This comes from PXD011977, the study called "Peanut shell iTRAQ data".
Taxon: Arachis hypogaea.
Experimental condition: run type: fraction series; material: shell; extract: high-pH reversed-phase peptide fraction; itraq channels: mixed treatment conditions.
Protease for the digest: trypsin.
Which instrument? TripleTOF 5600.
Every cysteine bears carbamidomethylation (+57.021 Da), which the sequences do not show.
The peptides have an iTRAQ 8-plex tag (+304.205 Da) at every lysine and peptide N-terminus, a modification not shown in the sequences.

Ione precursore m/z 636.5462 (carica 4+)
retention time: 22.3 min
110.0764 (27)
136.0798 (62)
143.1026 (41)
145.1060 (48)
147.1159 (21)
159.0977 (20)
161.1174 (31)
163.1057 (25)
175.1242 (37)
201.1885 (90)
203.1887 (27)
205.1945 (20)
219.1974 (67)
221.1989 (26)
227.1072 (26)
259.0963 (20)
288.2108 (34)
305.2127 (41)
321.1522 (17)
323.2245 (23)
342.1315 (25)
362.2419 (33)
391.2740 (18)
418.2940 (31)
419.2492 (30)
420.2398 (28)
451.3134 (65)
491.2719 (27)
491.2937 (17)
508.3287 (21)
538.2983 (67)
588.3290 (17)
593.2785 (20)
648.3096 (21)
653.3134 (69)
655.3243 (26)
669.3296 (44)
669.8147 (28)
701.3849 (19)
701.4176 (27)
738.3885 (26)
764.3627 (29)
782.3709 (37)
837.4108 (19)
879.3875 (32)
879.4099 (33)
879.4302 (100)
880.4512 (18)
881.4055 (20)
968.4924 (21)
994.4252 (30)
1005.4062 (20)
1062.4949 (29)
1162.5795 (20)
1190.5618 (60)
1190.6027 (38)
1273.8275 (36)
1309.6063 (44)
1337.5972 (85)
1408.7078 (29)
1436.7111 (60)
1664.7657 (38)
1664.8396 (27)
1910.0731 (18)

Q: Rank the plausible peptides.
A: NAGDDREQFVIDPEDTVYR (confidence 99%)

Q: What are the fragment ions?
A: [(305.2127, "whole tag"), (321.1522, "y2-NH3"), (342.1315, "internal DPE"), (419.2492, "b1"), (538.2983, "y4"), (653.3134, "y5"), (669.3296, "b9^2"), (764.3627, "y6-H2O"), (782.3709, "y6"), (879.4302, "y7"), (1062.4949, "b7"), (1162.5795, "a8"), (1190.5618, "b8"), (1408.7078, "a10"), (1436.7111, "b10"), (1664.8396, "b12")]

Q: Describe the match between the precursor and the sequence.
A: Referenced to the computed m/z of 636.5633, the error is -26.9 ppm.